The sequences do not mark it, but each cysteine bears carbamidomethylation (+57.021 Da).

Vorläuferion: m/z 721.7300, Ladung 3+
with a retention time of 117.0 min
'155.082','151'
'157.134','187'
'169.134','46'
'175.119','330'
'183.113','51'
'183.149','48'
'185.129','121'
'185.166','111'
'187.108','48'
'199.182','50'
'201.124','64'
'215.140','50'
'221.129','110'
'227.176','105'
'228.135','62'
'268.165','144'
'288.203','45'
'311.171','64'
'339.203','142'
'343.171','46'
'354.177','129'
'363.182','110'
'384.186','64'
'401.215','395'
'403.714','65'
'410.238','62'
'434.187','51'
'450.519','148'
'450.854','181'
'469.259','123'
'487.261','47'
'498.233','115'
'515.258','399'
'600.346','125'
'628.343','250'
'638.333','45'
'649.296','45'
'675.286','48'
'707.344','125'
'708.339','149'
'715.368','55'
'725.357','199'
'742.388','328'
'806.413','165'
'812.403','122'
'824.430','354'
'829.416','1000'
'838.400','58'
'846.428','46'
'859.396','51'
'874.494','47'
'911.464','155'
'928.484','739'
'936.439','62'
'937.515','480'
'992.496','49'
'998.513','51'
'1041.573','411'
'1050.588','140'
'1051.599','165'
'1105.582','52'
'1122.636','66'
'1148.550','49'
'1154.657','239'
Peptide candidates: {"AIPGLAGAGN(deam)SVLLVSNLNPER": 0.98}
Formula: C94H159N27O31
Calculated mass: 2162.1695 Da
Matched intensity: 61%
Bonds covered: 11 of 21
Source protein: Polypyrimidine tract-binding protein 1 (PTBP1, P26599)
Precursor neutral mass: 2162.168 Da
Residues the ladder does not order: A1-I2, P3-G4, L5-V12, P20-E21
Fragment matches:
829.42,y7
928.48,y8
1041.57,y9
515.26,y4
401.22,y3
175.12,y1
742.39,y6
628.34,y5
1154.66,y10
725.36,y6-NH3
157.13,a2
806.41,b10-NH3
911.46,y8-NH3
155.08,int. PG
268.17,int. IPG
339.20,b4
185.13,b2
498.23,y4-NH3
363.18,y6-NH3^2+
227.18,int. LL
384.19,y3-NH3
228.14,int. NL
1105.58,b13-NH3
199.18,int. LL-CO
187.11,int. SV

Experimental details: Sample species: Homo sapiens. Experimental condition: material: monocyte culture supernatant (secretome); method: SDS-PAGE in-gel digest, nanoLC-MS/MS Q Exactive HCD, label-free. The technique used to fragment the peptides was HCD.